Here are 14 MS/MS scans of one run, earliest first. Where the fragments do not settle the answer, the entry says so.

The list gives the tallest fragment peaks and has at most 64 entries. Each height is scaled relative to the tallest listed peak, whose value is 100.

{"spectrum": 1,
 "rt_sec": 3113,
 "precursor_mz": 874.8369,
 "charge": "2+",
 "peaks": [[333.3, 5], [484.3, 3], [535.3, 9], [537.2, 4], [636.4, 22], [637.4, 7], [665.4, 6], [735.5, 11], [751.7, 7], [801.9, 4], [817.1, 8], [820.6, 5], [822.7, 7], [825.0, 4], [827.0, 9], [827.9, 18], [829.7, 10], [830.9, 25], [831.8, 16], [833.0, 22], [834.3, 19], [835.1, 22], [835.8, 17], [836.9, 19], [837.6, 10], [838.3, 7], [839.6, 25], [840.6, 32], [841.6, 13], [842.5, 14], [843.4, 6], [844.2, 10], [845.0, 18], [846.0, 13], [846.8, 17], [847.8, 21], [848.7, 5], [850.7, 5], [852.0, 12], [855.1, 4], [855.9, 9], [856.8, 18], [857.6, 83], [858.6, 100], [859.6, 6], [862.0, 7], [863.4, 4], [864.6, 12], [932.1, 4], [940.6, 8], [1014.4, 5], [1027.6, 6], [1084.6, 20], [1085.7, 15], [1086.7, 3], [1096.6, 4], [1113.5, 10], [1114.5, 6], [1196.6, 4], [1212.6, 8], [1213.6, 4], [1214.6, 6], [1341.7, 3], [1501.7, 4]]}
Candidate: C(+57.02)SC(+57.02)EQGYEVTSDE(+57.02)K (55%); alternatively C(+57.02)SC(+57.02)EQGYEVTSD(+57.02)EK (15%)
Assignments (best match):
y(2) 333.3
y(4) 535.3
y(5) 636.4
y(6) 735.5
y(7) 864.6
y(8) 1027.6
y(9) 1084.6
y(10) 1212.6
y(11) 1341.7
y(12) 1501.7
y(12)++ 751.7
b(4) 537.2
b(5) 665.4
b(8) 1014.4
b(9) 1113.5
b(10) 1214.6
b(9)-NH3 1096.6
b(10)-H2O 1196.6
y(9) M+1 1085.7
b(9) M+1 1114.5
y(10) M+1 1213.6

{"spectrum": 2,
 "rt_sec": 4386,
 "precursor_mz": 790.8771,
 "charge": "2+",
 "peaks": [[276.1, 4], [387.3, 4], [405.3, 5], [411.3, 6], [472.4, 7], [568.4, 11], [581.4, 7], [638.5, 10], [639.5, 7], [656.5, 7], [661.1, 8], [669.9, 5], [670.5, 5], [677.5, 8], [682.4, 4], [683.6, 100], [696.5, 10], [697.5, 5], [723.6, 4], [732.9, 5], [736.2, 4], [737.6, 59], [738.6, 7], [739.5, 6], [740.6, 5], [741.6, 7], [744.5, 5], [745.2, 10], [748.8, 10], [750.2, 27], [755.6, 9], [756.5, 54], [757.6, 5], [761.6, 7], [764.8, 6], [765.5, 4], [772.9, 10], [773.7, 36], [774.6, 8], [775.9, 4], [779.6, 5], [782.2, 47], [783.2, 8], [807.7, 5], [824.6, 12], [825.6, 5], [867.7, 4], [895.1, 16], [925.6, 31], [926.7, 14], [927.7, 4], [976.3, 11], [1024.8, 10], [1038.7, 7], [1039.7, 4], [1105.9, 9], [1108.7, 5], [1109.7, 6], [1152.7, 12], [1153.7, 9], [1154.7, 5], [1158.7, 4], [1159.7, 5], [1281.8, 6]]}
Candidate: E(+57.02)IENLTQQYEEK (30%); alternatively EIE(+57.02)NLTQQYEEK (30%); alternatively (+57.02)-EIENLTQQYEEK (15%)
Assignments (best match):
y(2) 276.1
y(3) 405.3
y(4) 568.4
y(5) 696.5
y(6) 824.6
y(7) 925.6
y(8) 1038.7
y(9) 1152.7
y(10) 1281.8
b(5) 656.5
y(3)-H2O 387.3
b(3)-H2O 411.3
b(5)-H2O 638.5
b(7)-H2O 867.7
b(9)-H2O 1158.7
b(9)-NH3 1159.7
p-H2O++ 782.2
y(5) M+1 697.5
y(6) M+1 825.6
y(7) M+1 926.7
y(8) M+1 1039.7
y(9) M+1 1153.7

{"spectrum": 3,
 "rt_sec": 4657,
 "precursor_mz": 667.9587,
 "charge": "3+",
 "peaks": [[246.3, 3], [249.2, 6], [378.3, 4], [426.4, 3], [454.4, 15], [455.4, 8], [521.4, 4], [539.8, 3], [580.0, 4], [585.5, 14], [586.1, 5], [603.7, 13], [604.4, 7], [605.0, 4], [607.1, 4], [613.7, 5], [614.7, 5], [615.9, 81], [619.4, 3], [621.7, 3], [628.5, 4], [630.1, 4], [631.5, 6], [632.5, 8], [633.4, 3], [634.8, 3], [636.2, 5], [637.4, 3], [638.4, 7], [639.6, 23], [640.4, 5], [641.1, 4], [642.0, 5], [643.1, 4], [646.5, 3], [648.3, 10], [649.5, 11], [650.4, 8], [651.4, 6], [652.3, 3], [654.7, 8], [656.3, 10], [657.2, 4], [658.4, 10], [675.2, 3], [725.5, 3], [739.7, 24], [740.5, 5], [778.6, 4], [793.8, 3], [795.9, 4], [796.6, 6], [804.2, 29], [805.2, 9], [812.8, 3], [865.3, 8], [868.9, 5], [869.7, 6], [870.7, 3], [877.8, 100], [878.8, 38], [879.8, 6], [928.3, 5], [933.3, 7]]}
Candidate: FTFEEAAKEC(+57.02)E(+57.02)NQDAR (35%); alternatively FTFEEAAKEC(+57.02)ENQD(+57.02)AR (30%); alternatively FTFEEAAKE(+57.02)C(+57.02)ENQDAR (5%)
Assignments (best match):
y(8)++ 539.8
y(9)++ 603.7
y(10)++ 639.6
y(12)++ 739.7
y(13)++ 804.2
y(14)++ 877.8
y(14)+++ 585.5
b(2) 249.2

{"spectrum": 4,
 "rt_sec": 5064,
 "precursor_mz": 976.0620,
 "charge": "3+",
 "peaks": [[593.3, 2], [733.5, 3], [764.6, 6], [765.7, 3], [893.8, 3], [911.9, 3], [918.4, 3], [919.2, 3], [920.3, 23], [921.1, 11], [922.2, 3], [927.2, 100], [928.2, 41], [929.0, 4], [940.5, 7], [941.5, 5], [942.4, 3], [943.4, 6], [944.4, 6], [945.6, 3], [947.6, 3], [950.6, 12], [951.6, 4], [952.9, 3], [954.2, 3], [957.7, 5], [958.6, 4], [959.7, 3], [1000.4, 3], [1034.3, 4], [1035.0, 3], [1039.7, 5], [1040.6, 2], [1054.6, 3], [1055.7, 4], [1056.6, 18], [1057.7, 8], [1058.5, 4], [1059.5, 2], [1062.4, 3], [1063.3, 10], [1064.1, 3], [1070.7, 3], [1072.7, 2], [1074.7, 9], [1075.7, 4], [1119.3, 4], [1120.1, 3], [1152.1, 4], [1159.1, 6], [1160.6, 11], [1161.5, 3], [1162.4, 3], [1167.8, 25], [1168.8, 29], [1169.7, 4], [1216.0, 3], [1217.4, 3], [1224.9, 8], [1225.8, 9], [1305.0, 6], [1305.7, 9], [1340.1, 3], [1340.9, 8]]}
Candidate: unassigned

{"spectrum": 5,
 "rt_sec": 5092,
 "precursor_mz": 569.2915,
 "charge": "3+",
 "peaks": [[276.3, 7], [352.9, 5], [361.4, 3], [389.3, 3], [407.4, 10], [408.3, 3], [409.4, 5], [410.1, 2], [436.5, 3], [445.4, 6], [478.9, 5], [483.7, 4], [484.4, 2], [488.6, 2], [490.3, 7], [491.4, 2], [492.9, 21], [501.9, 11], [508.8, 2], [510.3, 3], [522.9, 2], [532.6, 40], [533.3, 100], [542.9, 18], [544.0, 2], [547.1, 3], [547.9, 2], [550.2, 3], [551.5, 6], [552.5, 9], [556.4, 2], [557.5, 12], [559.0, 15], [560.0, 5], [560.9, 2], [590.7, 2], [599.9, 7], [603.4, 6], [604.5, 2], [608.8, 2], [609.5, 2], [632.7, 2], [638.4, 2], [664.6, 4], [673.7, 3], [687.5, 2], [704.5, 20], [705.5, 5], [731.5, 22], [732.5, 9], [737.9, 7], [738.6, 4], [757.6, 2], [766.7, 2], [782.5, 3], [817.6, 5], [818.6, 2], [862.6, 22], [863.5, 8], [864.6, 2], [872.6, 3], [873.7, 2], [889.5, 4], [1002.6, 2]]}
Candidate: RVSQTDN(+0.98)SITLEWR (80%); alternatively RVSQ(+0.98)TDNSITLEWR (10%)
Assignments (best match):
y(2) 361.4
y(3) 490.3
y(4) 603.4
y(5) 704.5
y(6) 817.6
y(8)++ 510.3
b(8) 889.5
b(8)++ 445.4
b(9) 1002.6
b(10)++ 552.5
y(9)-H2O++ 559.0
b(9)-H2O++ 492.9
y(3) M+1 491.4
y(4) M+1 604.5
y(5) M+1 705.5
y(6) M+1 818.6

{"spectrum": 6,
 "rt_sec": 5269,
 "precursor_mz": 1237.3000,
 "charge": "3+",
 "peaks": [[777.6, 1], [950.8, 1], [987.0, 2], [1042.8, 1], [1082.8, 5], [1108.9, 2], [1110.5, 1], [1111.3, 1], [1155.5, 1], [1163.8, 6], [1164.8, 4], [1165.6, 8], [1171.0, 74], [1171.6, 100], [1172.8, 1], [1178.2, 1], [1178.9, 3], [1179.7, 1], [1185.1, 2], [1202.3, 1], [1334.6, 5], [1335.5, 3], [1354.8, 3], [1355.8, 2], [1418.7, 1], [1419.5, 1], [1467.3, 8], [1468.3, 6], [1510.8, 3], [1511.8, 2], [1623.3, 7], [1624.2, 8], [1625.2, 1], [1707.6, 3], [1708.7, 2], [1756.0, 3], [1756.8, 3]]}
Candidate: AQPPAPQSPPAPQ(+0.98)SPPAGTLSGLSQTHPSQQHVGLSR (45%); alternatively AQPPAPQSPPAPQSPPAGTLSGLSQ(+0.98)THPSQQHVGLSR (15%); alternatively AQPPAPQSPPAPQSPPAGTLSGLSQTHPSQQ(+0.98)HVGLSR (5%); alternatively AQPPAPQSPPAPQSPPAGTLSGLSQTHPSQ(+0.98)QHVGLSR (5%)
Assignments (best match):
y(26)++ 1334.6
y(29)++ 1467.3
y(30)++ 1510.8
y(32)++ 1623.3
y(32)+++ 1082.8
y(34)++ 1707.6
y(35)++ 1756.0
y(35)+++ 1171.0

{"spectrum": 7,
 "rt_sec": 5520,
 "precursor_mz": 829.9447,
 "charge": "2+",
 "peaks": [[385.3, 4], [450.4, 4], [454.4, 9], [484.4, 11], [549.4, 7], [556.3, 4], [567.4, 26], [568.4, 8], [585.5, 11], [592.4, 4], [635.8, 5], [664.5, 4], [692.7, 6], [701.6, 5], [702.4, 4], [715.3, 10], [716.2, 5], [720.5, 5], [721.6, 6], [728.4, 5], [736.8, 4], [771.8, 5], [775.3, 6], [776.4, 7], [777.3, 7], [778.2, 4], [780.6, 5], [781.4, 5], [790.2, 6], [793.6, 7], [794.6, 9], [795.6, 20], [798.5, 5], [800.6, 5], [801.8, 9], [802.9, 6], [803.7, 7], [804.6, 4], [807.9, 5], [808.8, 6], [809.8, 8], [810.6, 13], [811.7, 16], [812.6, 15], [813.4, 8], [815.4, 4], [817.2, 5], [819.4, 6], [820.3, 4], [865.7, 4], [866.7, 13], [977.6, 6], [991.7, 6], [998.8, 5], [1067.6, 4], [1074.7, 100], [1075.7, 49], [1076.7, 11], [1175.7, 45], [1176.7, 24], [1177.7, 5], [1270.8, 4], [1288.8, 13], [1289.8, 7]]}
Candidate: VSALLTPAE(+57.02)QTGTWK (70%)
Assignments:
y(5) 592.4
y(6) 720.5
y(8) 977.6
y(9) 1074.7
y(10) 1175.7
y(11) 1288.8
y(12)++ 701.6
y(14)++ 780.6
b(5) 484.4
b(6) 585.5
b(10) 1067.6
y(11)-H2O 1270.8
b(6)-H2O 567.4
b(7)-H2O 664.5
y(9) M+1 1075.7
y(10) M+1 1176.7
y(11) M+1 1289.8

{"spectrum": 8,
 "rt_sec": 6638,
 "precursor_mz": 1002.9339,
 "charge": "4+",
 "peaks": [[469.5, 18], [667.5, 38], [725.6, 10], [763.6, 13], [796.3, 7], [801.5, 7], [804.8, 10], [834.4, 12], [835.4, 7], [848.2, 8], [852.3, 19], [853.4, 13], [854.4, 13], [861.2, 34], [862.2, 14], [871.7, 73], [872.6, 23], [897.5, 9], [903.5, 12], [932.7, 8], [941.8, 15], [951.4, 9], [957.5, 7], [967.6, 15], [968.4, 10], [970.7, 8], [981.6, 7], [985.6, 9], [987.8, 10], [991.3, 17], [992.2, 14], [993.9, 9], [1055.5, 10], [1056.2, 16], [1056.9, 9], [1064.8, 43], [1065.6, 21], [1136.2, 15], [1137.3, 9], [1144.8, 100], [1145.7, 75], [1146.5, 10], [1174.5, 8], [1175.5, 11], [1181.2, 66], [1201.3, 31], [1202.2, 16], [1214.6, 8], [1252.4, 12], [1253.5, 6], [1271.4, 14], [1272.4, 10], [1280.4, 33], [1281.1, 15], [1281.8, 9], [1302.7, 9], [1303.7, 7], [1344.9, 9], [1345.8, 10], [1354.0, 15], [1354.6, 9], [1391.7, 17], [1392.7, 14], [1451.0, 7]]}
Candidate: KIQVPDC(+57.02)C(+57.02)PGFFGTLC(+57.02)EPC(+57.02)PGGLGGVC(+57.02)SGHGQC(+57.02)QDR picked at isotope +1 (50%)
Assignments:
y(8) 957.5
y(17)++ 871.7
y(18)++ 951.4
y(20)++ 1064.8
y(21)++ 1144.8
y(22)++ 1201.3
y(24)++ 1280.4
y(25)++ 1354.0
b(4) 469.5
b(11) 1302.7
b(12)++ 725.6
b(15)++ 861.2
y(21)+++ or y(6) 763.6

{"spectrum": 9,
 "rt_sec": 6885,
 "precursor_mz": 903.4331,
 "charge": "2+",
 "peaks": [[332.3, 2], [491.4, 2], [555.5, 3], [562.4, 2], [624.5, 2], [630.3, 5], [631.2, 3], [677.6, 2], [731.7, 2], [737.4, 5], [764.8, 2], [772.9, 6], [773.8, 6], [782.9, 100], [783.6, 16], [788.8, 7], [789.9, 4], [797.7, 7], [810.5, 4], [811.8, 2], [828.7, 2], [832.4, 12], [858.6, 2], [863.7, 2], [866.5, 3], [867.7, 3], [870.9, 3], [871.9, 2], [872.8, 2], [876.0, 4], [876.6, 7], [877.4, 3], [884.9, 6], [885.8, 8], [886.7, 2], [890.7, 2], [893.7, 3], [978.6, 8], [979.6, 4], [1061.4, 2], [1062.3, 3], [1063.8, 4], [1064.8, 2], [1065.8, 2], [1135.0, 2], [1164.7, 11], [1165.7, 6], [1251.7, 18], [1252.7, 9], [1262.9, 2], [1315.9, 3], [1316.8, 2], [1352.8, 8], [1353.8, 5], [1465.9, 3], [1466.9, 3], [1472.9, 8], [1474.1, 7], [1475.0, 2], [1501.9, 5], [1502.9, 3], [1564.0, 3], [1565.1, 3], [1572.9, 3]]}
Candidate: VLQLTSWDE(+57.02)DAWASK (20%); alternatively VLQLTSWD(+57.02)EDAWASK (10%); alternatively VLQLTSWDED(+57.02)AWASK (10%)
Assignments (best match):
y(4) 491.4
y(5) 562.4
y(6) 677.6
y(7) 863.7
y(8) 978.6
y(9) 1164.7
y(10) 1251.7
y(11) 1352.8
y(12) 1465.9
y(13)++ 797.7
b(5) 555.5
b(7) 828.7
b(11) 1315.9
b(12) 1501.9
b(13) 1572.9
b(6)-H2O 624.5
y(8) M+1 979.6
y(9) M+1 1165.7
y(10) M+1 1252.7
b(11) M+1 1316.8
y(11) M+1 1353.8
y(12) M+1 1466.9
b(12) M+1 1502.9

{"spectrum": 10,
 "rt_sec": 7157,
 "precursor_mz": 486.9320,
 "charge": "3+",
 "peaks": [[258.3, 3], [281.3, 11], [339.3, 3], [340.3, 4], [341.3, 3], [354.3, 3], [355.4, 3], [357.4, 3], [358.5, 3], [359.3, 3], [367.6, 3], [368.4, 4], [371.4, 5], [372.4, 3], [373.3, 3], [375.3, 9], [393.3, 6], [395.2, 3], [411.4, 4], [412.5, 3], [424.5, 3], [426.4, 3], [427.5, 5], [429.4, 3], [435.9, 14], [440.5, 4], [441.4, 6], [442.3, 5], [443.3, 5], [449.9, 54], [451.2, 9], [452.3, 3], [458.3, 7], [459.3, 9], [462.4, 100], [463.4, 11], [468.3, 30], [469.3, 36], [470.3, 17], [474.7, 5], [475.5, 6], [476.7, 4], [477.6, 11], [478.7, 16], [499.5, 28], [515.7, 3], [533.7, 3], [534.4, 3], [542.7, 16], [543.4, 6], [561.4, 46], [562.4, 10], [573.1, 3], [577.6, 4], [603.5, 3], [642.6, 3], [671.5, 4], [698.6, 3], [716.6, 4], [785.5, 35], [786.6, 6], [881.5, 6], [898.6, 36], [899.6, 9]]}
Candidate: (+57.02)-LEELENLVSSLR (55%); alternatively LE(+57.02)ELENLVSSLR (10%); alternatively LEE(+57.02)LENLVSSLR (10%)
Assignments (best match):
y(3) 375.3
y(4) 462.4
y(5) 561.4
y(5)++ 281.3
y(8)++ 459.3
b(3) 429.4
b(5) 671.5
b(6) 785.5
b(6)++ 393.3
b(7) 898.6
b(7)++ 449.9
b(8)++ 499.5
y(3)-H2O 357.4
b(3)-H2O 411.4
y(4) M+1 463.4
y(5) M+1 562.4
b(6) M+1 786.6
b(7) M+1 899.6

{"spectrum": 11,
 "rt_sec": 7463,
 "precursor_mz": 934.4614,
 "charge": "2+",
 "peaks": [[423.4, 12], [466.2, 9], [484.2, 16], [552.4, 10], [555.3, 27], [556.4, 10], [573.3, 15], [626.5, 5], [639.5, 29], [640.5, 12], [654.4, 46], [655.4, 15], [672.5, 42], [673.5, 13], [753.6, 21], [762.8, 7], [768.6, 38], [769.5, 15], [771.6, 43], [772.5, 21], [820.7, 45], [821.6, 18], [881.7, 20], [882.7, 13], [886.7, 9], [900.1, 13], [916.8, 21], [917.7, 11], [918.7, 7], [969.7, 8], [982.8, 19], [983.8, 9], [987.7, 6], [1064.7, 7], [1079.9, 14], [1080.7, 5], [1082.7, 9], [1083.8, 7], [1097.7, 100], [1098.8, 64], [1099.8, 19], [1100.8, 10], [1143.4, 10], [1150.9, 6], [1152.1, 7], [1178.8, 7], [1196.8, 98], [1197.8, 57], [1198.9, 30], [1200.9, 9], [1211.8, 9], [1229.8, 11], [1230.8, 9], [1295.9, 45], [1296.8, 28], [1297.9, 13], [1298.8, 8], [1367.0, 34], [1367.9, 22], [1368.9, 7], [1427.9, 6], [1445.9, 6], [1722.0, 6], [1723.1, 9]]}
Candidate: EVSE(+57.02)AVVDTLESEYLK (65%); alternatively E(+57.02)VSEAVVDTLESEYLK (10%)
Assignments (best match):
y(3) 423.4
y(4) 552.4
y(5) 639.5
y(6) 768.6
y(7) 881.7
y(8) 982.8
y(9) 1097.7
y(10) 1196.8
y(11) 1295.9
y(12) 1367.0
y(14)++ 820.7
b(6) 672.5
b(7) 771.6
b(8) 886.7
b(9) 987.7
b(11) 1229.8
b(13) 1445.9
y(10)-H2O 1178.8
b(4)-H2O 484.2
b(5)-H2O 555.3
b(6)-H2O 654.4
b(7)-H2O 753.6
b(9)-H2O 969.7
b(10)-H2O 1082.7
b(11)-H2O 1211.8
b(13)-H2O 1427.9
b(5)-H2O M+1 556.4
y(5) M+1 640.5
b(6)-H2O M+1 655.4
b(6) M+1 673.5
y(6) M+1 769.5
b(7) M+1 772.5
y(7) M+1 882.7
y(8) M+1 983.8
b(10)-H2O M+1 1083.8
y(9) M+1 1098.8
y(10) M+1 1197.8
b(11) M+1 1230.8
y(11) M+1 1296.8
y(12) M+1 1367.9

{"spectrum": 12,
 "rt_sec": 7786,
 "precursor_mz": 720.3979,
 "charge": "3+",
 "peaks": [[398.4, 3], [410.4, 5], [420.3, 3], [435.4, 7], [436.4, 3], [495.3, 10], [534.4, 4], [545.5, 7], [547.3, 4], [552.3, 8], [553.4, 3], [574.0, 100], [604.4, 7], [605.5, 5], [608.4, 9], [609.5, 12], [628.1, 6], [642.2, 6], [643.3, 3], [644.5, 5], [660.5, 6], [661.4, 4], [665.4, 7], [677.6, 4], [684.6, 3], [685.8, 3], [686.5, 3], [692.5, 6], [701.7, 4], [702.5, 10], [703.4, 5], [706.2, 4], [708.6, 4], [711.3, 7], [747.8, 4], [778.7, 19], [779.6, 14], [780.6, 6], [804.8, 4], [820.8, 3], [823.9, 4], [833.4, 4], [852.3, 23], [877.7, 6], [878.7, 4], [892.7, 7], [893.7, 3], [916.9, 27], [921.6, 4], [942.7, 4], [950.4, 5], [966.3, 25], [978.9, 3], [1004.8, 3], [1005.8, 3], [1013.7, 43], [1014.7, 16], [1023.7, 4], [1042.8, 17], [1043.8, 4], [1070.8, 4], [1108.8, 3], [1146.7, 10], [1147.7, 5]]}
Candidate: LDVEFKPLAPD(+57.02)GVLLFSGGK (50%)
Assignments:
y(5) 495.3
y(6) 608.4
y(9) 877.7
y(11) 1146.7
y(11)++ 574.0
y(12)++ 609.5
y(15)++ 778.7
y(16)++ 852.3
y(17)++ 916.9
y(18)++ 966.3
y(19)++ 1023.7
b(5) 604.4
b(8) 942.7
b(9) 1013.7
y(9) M+1 878.7
b(9) M+1 1014.7
y(11) M+1 1147.7

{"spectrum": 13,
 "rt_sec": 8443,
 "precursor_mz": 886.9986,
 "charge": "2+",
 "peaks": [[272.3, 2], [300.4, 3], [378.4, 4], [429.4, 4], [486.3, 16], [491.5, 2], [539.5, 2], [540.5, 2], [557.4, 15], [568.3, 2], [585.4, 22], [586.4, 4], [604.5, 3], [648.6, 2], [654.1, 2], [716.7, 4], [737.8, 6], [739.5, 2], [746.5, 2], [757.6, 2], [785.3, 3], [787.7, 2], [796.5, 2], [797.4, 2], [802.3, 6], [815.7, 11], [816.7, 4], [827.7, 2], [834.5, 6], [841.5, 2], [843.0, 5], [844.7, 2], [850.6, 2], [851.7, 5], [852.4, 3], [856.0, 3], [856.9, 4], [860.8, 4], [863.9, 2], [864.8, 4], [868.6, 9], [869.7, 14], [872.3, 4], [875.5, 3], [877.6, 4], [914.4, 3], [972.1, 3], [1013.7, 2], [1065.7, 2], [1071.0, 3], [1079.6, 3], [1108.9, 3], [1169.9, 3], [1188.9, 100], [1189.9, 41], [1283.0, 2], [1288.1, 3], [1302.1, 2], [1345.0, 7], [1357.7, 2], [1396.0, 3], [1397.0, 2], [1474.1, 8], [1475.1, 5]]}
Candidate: (+57.02)-IEEGVPQFLVLISSGK (55%); alternatively IE(+57.02)EGVPQFLVLISSGK (15%)
Assignments (best match):
y(4) 378.4
y(5) 491.5
y(6) 604.5
y(11) 1188.9
y(13) 1345.0
y(14) 1474.1
y(14)++ 737.8
y(15)++ 802.3
b(2) 300.4
b(3) 429.4
b(4) 486.3
b(5) 585.4
b(10) 1169.9
b(12) 1396.0
a(2) 272.3
a(5) 557.4
b(5) M+1 586.4
y(11) M+1 1189.9
b(12) M+1 1397.0
y(14) M+1 1475.1

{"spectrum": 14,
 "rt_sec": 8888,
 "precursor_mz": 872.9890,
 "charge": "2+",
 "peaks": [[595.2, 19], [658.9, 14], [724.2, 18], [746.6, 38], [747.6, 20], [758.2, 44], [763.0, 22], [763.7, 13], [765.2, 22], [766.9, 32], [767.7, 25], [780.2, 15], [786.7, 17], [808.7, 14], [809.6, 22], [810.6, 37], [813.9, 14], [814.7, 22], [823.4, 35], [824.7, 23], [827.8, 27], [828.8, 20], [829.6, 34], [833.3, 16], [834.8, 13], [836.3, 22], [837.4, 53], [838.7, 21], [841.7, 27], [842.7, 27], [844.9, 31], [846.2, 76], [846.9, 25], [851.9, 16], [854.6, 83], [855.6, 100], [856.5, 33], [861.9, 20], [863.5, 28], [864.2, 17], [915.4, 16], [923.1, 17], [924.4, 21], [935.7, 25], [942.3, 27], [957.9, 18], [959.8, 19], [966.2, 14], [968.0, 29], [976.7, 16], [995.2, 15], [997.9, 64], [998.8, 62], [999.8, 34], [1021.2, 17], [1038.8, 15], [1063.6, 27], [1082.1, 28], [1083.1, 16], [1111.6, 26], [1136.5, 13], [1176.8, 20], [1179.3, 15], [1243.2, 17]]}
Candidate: no confident match

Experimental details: Sample from Homo sapiens. Protease used: trypsin. Fragmentation by CID. Fragment masses are of low resolution, good to about 0.5 m/z.